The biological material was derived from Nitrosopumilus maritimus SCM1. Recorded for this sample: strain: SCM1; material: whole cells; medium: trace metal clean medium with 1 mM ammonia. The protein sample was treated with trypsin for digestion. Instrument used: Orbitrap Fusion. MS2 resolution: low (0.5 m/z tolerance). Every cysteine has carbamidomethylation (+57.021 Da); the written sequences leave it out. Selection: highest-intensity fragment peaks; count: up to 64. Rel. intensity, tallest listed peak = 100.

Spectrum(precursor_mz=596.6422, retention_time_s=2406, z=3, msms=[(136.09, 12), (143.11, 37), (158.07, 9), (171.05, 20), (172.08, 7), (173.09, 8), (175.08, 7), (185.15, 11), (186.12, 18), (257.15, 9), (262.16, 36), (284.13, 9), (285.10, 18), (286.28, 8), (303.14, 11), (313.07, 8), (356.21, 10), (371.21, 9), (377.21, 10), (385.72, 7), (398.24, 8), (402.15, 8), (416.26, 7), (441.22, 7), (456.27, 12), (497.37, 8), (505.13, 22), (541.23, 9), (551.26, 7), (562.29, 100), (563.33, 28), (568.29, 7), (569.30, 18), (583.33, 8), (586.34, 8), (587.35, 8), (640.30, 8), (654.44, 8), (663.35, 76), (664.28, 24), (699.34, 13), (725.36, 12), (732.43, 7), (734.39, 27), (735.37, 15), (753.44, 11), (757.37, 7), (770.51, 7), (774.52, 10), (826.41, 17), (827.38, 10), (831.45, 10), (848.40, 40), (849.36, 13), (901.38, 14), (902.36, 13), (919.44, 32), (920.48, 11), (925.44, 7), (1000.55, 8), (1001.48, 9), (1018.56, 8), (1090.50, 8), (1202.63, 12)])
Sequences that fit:
* GIMNGIIAVANATGQDSR, 99%
Elemental formula: C73H126N24O26S
Calculated monoisotopic mass: 1786.8996 Da
Bond coverage: 14 of 17
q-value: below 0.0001
Protein match: 3-hydroxy-3-methylglutaryl coenzyme A reductase (Nmar_1560, A9A5X8)
Species: Nitrosopumilus maritimus
Fragment annotation: y1 +R at 175.08; y2 +S at 262.16; y3 +D at 377.21; y4 +Q at 505.13; y5 +G at 562.29; y6 +T at 663.35; y7 +A at 734.39; y8 +N at 848.40; y9 +A at 919.44; y10 +V at 1018.56; y12 +IA at 1202.63; b2 +GI at 171.05; b4 +MN at 416.26; b6 +GI at 586.34; b7 +I at 699.34; b8 +A at 770.51; b8++ at 385.72; y1-NH3 at 158.07; y9-H2O at 901.38; y10-NH3 at 1001.48; b3-H2O at 284.13; b4-H2O at 398.24; b5-NH3 at 456.27; b6-H2O at 568.29; b6-NH3 at 569.30; b8-NH3 at 753.44; a2 at 143.11; y6 M+1 at 664.28; y7 M+1 at 735.37; y8 M+1 at 849.36; y9 M+1 at 920.48